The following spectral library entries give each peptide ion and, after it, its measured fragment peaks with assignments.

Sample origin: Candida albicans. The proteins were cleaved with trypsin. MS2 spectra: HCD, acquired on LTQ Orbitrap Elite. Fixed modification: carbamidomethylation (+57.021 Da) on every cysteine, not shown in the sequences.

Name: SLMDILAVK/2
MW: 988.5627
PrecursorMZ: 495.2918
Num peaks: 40
101.072 7
102.056 6
104.054 12 Imm-M
110.072 8
120.082 53
128.108 6
129.103 16 y1-H2O
130.087 8 y1-NH3
136.077 9
143.119 7 internal AV-CO
144.082 9
147.114 16 y1
171.114 5 internal AV
171.150 4
173.130 100 a2
175.120 12
183.114 5 b2-H2O
185.129 4 internal LA
199.182 4
200.141 11
201.125 22 b2
213.088 4
228.136 5
229.119 6 internal DI
246.183 7 y2
247.076 6 internal MD
317.220 9 y3
342.204 8 internal DIL
360.160 9 internal LMD
413.242 8 internal DILA
430.307 5 y4
431.198 4
432.257 4
543.390 5 y5
544.287 6
649.370 5
657.374 6
658.419 9 y6
762.454 5
789.458 16 y7
Est. probability: 99%

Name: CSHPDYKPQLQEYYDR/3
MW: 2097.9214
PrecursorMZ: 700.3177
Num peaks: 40
110.072 100 Imm-H
115.088 9
129.103 53
136.077 16 Imm-Y
138.067 7
175.120 38 y1
213.088 29 internal PD
220.076 7 a2
225.100 8 internal SH
226.120 20 internal PQ
235.120 6 internal HP
258.100 6
292.167 18 internal YK
337.110 5
349.110 10
367.121 36 b3-H2O
376.153 21 internal PDY
385.132 31 b3
453.211 7 y3
504.248 14 internal PDYK
548.734 6 b9-NH3^2
597.213 7 b5
606.292 18 y9^2
616.276 15 y4
617.965 10 y14^3
618.298 16 y14^3 isotope
670.340 7 y10^2
694.646 12 parent-NH3^3
702.354 13
745.320 20 y5
751.871 8 y11^2
752.373 8 y11^2 isotope
760.273 8 b6
857.913 37 y13^2
873.378 25 y6
888.370 6 b7
986.462 24 y7
1097.502 5 y8-NH3
1114.524 8 y8
1211.576 60 y9
Est. probability: 99%

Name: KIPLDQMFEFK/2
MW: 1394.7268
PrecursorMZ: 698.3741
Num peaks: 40
101.108 4 a1
110.072 3
120.082 13 Imm-F
129.103 100 y1-H2O
130.087 6 y1-NH3
136.077 4
147.114 10 y1
173.057 6
175.120 4
183.150 29
197.166 9
199.072 4
201.124 5
211.145 16
216.099 3
224.177 5 b2-H2O
242.188 7 b2
244.094 17
287.137 4
294.183 11 y2
315.132 4
324.230 5 internal IPL
326.173 9 internal PLD
423.227 3 y3
454.233 7 internal PLDQ
570.296 6 y4
577.785 13 y9^2
585.273 5 internal PLDQM
588.348 3
659.387 12
701.340 3 y5
732.343 3 internal PLDQMF
758.456 11
829.396 4 y6
861.385 4
871.541 11
944.423 11 y7
1057.509 7 y8
1081.680 17
1154.561 23 y9
Est. probability: 99%

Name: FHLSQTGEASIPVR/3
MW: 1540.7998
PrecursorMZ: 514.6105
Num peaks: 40
101.072 12 Imm-Q
102.056 21 Imm-E
110.072 10 Imm-H
120.082 22 Imm-F
129.103 15
136.076 46
147.114 14
157.134 100
159.077 10
173.129 15
175.120 37 y1
177.103 18
183.150 8
185.129 89
187.072 15
197.129 8
201.124 16
211.145 9
247.109 12
256.167 56
285.136 32 b2
342.216 11
354.216 17 y3-NH3
371.242 74 y3
398.220 17 b3
473.287 10
484.328 12 y4
517.317 9
552.213 13
571.360 39 y5
588.350 34
642.398 33 y6
659.387 81
683.423 29
748.389 17
771.446 9 y7
772.474 32
822.376 8
843.509 50
900.427 8 b8
Est. probability: 99%

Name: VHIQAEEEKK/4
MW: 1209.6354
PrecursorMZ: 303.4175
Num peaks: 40
101.072 7 Imm-Q
102.056 54 Imm-E
110.072 89 Imm-H
129.103 100 y1-H2O
130.051 8
130.087 31 y1-NH3
136.076 16
138.067 12
147.114 45 y1
155.082 34
164.119 7
166.062 37
173.093 16 internal AE-CO
175.120 8
183.077 11 internal AE-H2O
193.625 6 y3-H2O^2
195.077 5
201.088 7 internal AE
209.141 15 a2
220.109 25
223.157 13 internal HI-CO
237.136 88 b2
240.135 22
241.083 15 internal EE-H2O
251.152 13 internal HI
257.199 5 y2-H2O
258.146 14 y4-H2O^2
259.094 6 internal EE
275.209 21 y2
322.668 21 y5-H2O^2
350.220 19 b3
361.200 5
367.247 6
386.242 10 y3-H2O
404.252 7 y3
422.708 9 y7-NH3^2
515.286 10 y4-H2O
533.296 14 y4
644.329 7 y5-H2O
662.339 8 y5
Est. probability: 99%

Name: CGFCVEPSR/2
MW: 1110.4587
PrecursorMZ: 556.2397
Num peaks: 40
104.054 17
110.072 78
119.082 14
120.082 63 Imm-F
127.051 18
129.103 54
130.087 19
133.044 25 a1
136.076 100
147.113 33
175.120 20 y1
187.145 20
192.103 26
199.182 23
204.135 17
215.140 11
218.060 36 b2
227.176 13
230.115 15
232.141 14
233.166 16
237.124 36
247.109 24
252.110 19
265.119 25
359.205 42 y3
360.195 17
365.129 26 b3
438.248 40
464.255 27
488.249 23 y4
509.286 22
577.259 11
587.317 28 y5
624.316 27
737.400 36
747.349 37 y6
850.484 20
854.415 12
894.418 13 y7
Est. probability: 99%